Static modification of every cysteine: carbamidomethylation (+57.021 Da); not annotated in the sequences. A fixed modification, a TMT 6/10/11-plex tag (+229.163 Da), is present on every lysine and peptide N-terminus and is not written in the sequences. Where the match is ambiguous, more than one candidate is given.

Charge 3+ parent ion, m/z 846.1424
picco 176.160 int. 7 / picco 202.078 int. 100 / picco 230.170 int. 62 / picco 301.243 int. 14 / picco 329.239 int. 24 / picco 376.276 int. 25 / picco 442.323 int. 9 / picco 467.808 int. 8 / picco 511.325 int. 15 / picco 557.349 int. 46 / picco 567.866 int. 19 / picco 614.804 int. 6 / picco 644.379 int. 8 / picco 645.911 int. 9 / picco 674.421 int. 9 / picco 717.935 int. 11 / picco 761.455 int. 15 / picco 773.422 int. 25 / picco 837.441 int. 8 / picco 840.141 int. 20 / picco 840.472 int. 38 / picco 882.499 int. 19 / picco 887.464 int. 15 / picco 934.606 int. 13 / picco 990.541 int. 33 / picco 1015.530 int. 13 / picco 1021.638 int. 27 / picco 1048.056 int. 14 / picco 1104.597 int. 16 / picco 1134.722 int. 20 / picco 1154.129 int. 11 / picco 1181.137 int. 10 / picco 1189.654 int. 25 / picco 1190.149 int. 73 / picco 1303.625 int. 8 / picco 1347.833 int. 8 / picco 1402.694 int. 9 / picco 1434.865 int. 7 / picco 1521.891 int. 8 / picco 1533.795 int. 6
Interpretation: VLDSENQSSGGVLSSNKK
Match confidence: 0.99
Mods: only the fixed ones
Molecular formula: C99[13C]12H189N26[15N]3O37
Calculated monoisotopic mass: 2535.4113 Da
Error: -2.3 ppm
Share of listed intensity explained: 70%
Bonds covered: 15 of 17
What each peak is:
230.170 whole tag
301.243 a1
329.239 b1
376.276 y1
442.323 b2
467.808 y4++
511.325 y5++
557.349 b3
567.866 y6++
644.379 b4
645.911 y8++
674.421 y9++
717.935 y10++
761.455 y11++
773.422 b5
840.141 precursor-H2O+++
840.472 precursor-NH3+++
882.499 y13++
887.464 b6
934.606 y4
990.541 y15++
1015.530 b7
1021.638 y5
1048.056 y16++
1104.597 y17++
1134.722 y6
1303.625 b11
1347.833 y9
1402.694 b12
1434.865 y10
1521.891 y11

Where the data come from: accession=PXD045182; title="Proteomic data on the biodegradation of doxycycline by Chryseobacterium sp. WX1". The sample was sourced from Chryseobacterium sp. P567. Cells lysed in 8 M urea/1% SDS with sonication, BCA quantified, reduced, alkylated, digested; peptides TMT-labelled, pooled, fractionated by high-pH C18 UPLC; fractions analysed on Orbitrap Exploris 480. Peptides were produced with trypsin as the protease. Data were collected with HCD fragmentation on Orbitrap Exploris 480.